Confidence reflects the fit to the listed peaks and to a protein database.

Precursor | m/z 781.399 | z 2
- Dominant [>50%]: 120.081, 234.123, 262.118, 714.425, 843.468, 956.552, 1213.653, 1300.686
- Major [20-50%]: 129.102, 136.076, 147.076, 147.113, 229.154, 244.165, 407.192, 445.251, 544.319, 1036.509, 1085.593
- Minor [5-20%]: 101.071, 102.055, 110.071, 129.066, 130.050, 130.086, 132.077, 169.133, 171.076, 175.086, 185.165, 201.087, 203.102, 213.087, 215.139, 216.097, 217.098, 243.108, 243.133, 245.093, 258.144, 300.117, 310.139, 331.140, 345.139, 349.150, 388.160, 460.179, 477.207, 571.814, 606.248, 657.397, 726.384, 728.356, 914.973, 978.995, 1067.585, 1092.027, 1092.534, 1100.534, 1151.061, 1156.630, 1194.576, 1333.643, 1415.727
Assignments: 147.076 [y1 +Q] | 445.251 [y4 +RAA] | 544.319 [y5 +V] | 657.397 [y6 +L] | 714.425 [y7 +G] | 843.468 [y8 +E] | 956.552 [y9 +L] | 1085.593 [y10 +E] | 1156.630 [y11 +A] | 1213.653 [y12 +G] | 1300.686 [y13 +S] | 262.118 [b2 +NF] | 349.150 [b3 +S] | 477.207 [b5 +GA] | 606.248 [b6 +E] | 1415.727 [b14] | 129.066 [y1-H2O] | 130.050 [y1-NH3] | 201.087 [y2-NH3] | 1067.585 [y10-H2O] | 245.093 [b2-NH3] | 331.140 [b3-H2O] | 388.160 [b4-H2O] | 460.179 [b5-NH3] | 1100.534 [b11-NH3] | 234.123 [a2] | 215.139 [int EL-CO] | 216.097 [int SGA] | 243.133 [int EL] | 345.139 [int SGAE] | 101.071 [imm(Q)] | 102.055 [imm(E)] | 120.081 [imm(F)]
Top hit: NFSGAELEGLVRAAQ
How sure: very high, 99%
Observed mass: 1560.783 Da | Cleavage: one end was not made by the enzyme | Residues the ladder does not order: N1-F2, R12-A14

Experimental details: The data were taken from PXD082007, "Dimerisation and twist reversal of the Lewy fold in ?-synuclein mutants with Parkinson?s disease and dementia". The specimen is from Homo sapiens. Proteins were subjected to digestion with trypsin. Fragmentation was carried out by HCD.